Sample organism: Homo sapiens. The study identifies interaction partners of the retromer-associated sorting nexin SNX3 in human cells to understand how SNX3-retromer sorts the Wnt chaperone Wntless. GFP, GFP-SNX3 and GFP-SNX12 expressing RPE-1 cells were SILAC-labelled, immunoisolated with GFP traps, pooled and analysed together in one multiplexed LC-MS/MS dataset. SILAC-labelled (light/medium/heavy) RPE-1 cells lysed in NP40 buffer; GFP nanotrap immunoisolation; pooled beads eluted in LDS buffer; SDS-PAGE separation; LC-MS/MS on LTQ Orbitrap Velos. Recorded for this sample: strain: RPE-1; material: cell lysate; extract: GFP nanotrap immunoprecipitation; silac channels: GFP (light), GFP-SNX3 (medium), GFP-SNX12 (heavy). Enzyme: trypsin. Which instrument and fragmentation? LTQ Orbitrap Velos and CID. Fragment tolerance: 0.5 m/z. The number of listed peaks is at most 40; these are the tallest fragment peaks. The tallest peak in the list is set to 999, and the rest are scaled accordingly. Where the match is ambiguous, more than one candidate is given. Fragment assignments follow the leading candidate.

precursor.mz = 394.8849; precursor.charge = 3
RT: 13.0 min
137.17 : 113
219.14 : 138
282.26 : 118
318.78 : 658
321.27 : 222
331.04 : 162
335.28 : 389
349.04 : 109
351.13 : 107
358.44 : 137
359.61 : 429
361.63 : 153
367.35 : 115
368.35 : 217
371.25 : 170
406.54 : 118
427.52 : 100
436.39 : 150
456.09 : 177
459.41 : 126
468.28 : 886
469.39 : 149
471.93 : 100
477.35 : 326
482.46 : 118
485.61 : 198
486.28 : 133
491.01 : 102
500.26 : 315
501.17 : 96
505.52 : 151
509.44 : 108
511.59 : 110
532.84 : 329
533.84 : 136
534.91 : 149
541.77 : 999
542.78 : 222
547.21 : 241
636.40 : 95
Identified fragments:
ion	m/z
y4++	318.78
b3	321.27
y2	371.25
y3	500.26
y3 isotope	501.17
b5	547.21
y4	636.40
Call: R[+10.0083]GPPEK[+8.0142]EWR[+10.0083] [fairly high]
Molecular formula: C33[13C]18H79N7[15N]10O14; Calculated monoisotopic mass: 1181.6300 Da; Precursor mass error: +2.4 ppm; Share of listed intensity explained: 20%; Cleavages seen: 4 of 8; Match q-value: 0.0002; Taxon: Homo sapiens; Residues the ladder does not order: R1-P3, P4-E5, W8-R9